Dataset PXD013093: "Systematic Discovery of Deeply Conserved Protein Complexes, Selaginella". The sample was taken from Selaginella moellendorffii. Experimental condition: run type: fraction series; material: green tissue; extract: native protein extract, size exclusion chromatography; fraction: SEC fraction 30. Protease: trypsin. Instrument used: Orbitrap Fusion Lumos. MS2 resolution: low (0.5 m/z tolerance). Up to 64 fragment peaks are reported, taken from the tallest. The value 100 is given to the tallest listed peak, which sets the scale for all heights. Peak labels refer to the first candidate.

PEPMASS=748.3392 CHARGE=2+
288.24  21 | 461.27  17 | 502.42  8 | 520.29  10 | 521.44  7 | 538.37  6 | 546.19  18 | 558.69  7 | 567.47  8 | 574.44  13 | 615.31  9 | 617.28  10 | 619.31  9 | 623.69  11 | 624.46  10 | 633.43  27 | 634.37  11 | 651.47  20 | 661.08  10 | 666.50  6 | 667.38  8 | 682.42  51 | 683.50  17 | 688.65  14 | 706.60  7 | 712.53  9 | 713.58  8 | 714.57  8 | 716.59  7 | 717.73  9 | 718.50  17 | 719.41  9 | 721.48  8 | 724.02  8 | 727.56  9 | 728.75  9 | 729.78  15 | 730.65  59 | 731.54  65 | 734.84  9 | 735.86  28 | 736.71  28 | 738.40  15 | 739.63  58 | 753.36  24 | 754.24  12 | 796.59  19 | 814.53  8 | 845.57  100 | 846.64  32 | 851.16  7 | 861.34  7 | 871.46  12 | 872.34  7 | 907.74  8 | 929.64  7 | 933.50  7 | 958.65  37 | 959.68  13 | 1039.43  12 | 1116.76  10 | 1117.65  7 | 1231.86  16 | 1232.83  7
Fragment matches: 567.47 y5; 682.42 y6 +N[Deamidated]; 845.57 y7 +Y; 958.65 y8 +I; 1116.76 y10 +GT; 1231.86 y11 +D; 538.37 b5; 651.47 b6 +I; 814.53 b7 +Y; 929.64 b8 +N[Deamidated]; 520.29 b5-H2O; 633.43 b6-H2O; 796.59 b7-H2O; 739.63 precursor-H2O²⁺; 634.37 b6-H2O M+1; 683.50 y6 M+1; 846.64 y7 M+1; 959.68 y8 M+1; 1117.65 y10 M+1; 1232.83 y11 M+1
Leading candidate: YTDGTIYN[Deamidated]GFTSR [0.98]
Mods: deamidation on N8
Mass error: +0.8 ppm
Matched intensity: 44%
Cleavages seen: 6 of 12
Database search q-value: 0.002
Order not shown by the fragments: Y1-T2, G4-T5, G9-R13